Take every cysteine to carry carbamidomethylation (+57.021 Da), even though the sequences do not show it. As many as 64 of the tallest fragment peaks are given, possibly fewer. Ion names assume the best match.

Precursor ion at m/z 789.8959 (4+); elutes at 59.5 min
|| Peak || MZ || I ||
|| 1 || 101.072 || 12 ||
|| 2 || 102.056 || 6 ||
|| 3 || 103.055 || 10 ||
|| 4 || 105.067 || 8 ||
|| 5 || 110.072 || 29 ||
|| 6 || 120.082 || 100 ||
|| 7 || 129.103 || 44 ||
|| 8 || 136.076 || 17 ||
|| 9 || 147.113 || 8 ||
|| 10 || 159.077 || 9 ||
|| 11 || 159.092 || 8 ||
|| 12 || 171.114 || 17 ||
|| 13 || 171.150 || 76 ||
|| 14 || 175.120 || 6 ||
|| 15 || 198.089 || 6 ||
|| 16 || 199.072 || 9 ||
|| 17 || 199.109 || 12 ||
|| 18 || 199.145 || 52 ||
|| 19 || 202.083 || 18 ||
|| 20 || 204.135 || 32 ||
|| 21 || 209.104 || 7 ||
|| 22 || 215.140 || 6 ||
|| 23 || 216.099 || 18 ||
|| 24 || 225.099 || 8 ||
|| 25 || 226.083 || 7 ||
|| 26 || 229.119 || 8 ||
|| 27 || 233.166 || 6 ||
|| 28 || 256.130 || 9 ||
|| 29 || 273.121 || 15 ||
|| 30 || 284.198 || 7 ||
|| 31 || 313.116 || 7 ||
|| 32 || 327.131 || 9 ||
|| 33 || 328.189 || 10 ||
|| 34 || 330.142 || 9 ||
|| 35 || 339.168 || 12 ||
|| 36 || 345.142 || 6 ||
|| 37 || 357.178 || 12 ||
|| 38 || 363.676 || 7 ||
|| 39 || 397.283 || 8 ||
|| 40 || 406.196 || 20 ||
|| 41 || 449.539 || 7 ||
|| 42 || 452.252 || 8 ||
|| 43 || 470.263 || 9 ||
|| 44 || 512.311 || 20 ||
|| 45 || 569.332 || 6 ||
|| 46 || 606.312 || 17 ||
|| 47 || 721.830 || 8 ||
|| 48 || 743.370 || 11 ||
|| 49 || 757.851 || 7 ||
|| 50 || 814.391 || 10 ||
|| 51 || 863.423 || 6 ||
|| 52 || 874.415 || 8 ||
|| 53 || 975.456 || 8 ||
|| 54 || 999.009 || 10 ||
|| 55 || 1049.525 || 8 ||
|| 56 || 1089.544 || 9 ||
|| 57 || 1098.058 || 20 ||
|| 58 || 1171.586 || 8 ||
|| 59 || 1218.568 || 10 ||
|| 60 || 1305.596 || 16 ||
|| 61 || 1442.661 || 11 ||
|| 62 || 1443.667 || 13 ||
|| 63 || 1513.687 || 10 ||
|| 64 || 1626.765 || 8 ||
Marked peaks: F immonium at 120.082; a(2) at 171.150; b(2) at 199.145; y(1)-H2O at 129.103; y(2) at 204.135; H immonium at 110.072; y(21) 2+ at 1098.058; y(4) at 406.196; internal NS at 202.083; internal SQ at 216.099; y(6) at 606.312; internal PT-CO at 171.114; y(12) at 1305.596; internal NSA at 273.121; y(13) isotope at 1443.667; internal PT at 199.109; internal PTGT at 357.178; Q immonium at 101.072; y(13) at 1442.661; y(7) at 743.370; y(11) at 1218.568; b(3) at 328.189; y(14) at 1513.687; y(19) 2+ at 999.009; internal PTG at 256.130; internal ESQ-H2O at 327.131; internal SQN at 330.142; internal SA at 159.077; y(21)-NH3 2+ at 1089.544; internal PTGTI at 470.263; y(13) 2+ at 721.830; y(15) at 1626.765; y(8) at 874.415; y(20) 2+ at 1049.525; internal IVLA at 397.283; internal HS at 225.099; internal VE at 229.119; y(9) at 975.456; y(1) at 147.113; y(22) 2+ at 1171.586; W immonium at 159.092; internal AH at 209.104; internal VLA at 284.198; y(7)-NH3 2+ at 363.676; internal PTGTIV at 569.332; y(16) 2+ at 863.423; internal TI at 215.140; E immonium at 102.056; internal SQ-H2O at 198.089; internal ESQ at 345.142
Hits: {"VVESQNSAFPTGTIVLAHSGWTMHSISDGK": "99%"}
Mass error: +6.3 ppm
Explained intensity: 86%
Taxon: Equus caballus
Order taken from the database: S4-A8, G12-I14, G20-W21, S25-I26, S27-D28

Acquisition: Sample source (organism): Equus caballus. Synovial fluid from horses with varying osteoarthritis severity was analysed by label-free proteomics, both native and after ProteoMiner depletion. The study aims to find protein markers that stratify osteoarthritis severity. Sample details: material: synovial fluid; extract: ProteoMiner depleted. The sample was digested using trypsin. The peptides were measured on Q Exactive.